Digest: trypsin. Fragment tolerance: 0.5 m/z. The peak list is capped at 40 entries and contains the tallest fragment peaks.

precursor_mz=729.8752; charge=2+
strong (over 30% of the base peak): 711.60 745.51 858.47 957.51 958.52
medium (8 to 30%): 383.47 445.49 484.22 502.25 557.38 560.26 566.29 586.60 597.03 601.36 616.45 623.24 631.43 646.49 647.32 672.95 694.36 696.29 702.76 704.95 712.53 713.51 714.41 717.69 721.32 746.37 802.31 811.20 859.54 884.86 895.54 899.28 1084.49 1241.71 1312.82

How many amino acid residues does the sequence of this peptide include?
Its length is 14 residues.

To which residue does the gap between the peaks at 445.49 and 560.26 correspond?
The gap is 114.77, which matches aspartate (D), residue mass 115.03.

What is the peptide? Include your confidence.
GDDTIVINADNLAK
Chance of being right: 99%

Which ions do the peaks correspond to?
445.49 = y4, 484.22 = b5-18, 502.25 = b5, 560.26 = y5, 586.60 = y11(2+), 601.36 = b6, 631.43 = y6, 696.29 = b7-18, 714.41 = b7, 745.51 = y7, 746.37 = y7 13C, 858.47 = y8, 859.54 = y8 13C, 957.51 = y9, 958.52 = y9 13C, 1241.71 = b12, 1312.82 = b13

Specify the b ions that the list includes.
b5, b6, b7, b12 and b13.